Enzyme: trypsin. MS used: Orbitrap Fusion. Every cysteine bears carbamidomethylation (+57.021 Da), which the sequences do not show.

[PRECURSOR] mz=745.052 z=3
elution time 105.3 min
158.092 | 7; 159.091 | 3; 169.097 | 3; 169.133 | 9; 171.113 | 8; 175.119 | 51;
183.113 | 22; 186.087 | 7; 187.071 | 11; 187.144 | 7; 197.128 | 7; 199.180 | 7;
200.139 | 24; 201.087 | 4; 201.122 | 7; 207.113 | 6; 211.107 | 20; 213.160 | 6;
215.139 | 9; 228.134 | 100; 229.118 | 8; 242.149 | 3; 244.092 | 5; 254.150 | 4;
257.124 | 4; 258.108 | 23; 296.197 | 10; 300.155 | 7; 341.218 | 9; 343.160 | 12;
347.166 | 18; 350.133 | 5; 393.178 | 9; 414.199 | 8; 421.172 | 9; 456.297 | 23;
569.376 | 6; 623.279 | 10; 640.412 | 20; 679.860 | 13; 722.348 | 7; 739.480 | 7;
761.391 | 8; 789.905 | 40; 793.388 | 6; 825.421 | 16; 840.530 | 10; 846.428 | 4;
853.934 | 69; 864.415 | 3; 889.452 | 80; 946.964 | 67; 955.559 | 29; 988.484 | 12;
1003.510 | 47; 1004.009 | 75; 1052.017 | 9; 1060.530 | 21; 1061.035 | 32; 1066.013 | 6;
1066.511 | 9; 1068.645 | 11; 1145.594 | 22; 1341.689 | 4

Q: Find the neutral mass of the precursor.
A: Evaluating 3 × (m/z − 1.00728) gives 2232.134 Da.

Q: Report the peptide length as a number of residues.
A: The peptide has 22 residues.

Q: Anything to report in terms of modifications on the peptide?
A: No, nothing to report.

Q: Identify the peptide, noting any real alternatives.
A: INLDAGAGYGRPLAAAVFEGDR
Confidence: 99%
Not ruled out: none found

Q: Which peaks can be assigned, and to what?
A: y1-NH3 at 158.09, internal AV at 171.11, y1 at 175.12, internal GAG at 186.09, internal DA at 187.07, a2 at 200.14, internal LD-CO at 201.12, b2-NH3 at 211.11, b2 at 228.13, internal LD at 229.12, internal AAV at 242.15, internal DAG at 244.09, internal AGAG at 257.12, internal LDA at 300.16, b3 at 341.22, internal NLD at 343.16, y3 at 347.17, internal NLDA at 414.20, y5 at 623.28, y13^2 at 679.86, y6 at 722.35, y14^2 at 761.39, y15^2 at 789.91, y7 at 793.39, y16^2 at 825.42, y17^2 at 853.93, y8 at 864.42, y18^2 at 889.45, y19^2 at 946.96, y20^2 at 1003.51, y20^2 M+1 at 1004.01, y21-NH3^2 at 1052.02, y21^2 at 1060.53, y21^2 M+1 at 1061.04, y11 at 1145.59, y13-NH3 at 1341.69

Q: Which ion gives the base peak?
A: It is b2 at m/z 228.134: the first 2 residues (IN), charge 1+.

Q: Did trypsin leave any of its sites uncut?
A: Missed sites: 0.